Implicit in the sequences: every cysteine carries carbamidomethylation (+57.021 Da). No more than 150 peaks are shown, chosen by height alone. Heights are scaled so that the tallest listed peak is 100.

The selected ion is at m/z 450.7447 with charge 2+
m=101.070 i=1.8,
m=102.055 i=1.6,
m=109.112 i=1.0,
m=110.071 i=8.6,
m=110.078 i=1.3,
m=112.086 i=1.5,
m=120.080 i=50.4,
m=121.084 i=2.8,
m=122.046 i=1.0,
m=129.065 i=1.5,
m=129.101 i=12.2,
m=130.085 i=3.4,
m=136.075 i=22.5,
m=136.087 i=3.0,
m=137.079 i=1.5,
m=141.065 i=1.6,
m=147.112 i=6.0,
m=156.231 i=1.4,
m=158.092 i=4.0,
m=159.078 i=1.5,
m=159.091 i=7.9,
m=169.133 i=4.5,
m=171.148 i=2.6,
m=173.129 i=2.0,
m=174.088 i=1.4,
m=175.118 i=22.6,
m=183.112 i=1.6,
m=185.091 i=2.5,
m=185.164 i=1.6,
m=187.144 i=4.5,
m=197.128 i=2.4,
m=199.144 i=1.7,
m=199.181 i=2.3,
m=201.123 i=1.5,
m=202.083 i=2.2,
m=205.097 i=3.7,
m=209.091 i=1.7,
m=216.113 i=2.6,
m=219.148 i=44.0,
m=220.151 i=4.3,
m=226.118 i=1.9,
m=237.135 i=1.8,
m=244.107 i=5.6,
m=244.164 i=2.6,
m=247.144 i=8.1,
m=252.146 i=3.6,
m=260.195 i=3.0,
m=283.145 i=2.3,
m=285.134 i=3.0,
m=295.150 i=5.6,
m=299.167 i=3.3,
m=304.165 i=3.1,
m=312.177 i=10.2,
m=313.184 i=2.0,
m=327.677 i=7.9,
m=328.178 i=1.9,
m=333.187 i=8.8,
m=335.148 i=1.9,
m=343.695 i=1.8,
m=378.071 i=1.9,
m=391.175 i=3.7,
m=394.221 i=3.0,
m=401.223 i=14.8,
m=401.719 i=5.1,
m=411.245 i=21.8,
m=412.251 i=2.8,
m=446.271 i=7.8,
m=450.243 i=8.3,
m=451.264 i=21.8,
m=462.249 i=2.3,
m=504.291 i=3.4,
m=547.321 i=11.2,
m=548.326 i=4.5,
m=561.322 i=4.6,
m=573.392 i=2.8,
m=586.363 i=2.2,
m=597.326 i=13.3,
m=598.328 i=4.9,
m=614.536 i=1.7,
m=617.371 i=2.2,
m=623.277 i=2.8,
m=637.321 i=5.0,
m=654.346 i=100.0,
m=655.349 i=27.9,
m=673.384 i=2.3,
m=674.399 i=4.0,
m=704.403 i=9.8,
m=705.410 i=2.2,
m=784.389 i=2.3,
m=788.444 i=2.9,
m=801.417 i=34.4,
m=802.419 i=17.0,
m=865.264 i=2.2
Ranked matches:
  VFGWVHR, 99%
Calculated mass: 899.4766 Da; Precursor mass error: -2.0 ppm; Explained intensity: 64%; Backbone bonds with an ion: 6 of 6; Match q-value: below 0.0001; Protein: Asparagine--tRNA ligase, cytoplasmic (NARS1, O43776); Protein positions: 130-136
Fragment assignments: 654.35 y5, 120.08 Imm-F, 219.15 a2, 801.42 y6, 655.35 y5 M+1, 175.12 y1, 411.25 y3, 802.42 y6 M+1, 597.33 y4, 312.18 y2, 110.07 Imm-H, 247.14 b2, 327.68 y5++, 159.09 Imm-W, 295.15 y2-NH3, 244.11 internal GW, 637.32 y5-NH3, 598.33 y4 M+1, 220.15 a2 M+1, 158.09 y1-NH3, 391.18 internal FGW, 205.10 internal FG, 299.17 y4++, 304.17 b3, 394.22 y3-NH3, 412.25 y3 M+1, 121.08 Imm-F M+1, 216.11 internal GW-CO, 784.39 y6-NH3, 313.18 y2 M+1, 328.18 y5++ M+1, 237.14 internal VH, 112.09 Imm-R-NH3

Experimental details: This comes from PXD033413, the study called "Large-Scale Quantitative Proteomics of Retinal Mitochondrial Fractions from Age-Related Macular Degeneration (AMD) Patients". Species sampled: Homo sapiens. Recorded for this sample: material: retinal pigment epithelium, organelle-enriched fraction; clinical group: early AMD (Minnesota Grading System stage 2). For digestion, trypsin was used. Mass spectrometer used: Orbitrap Fusion Lumos.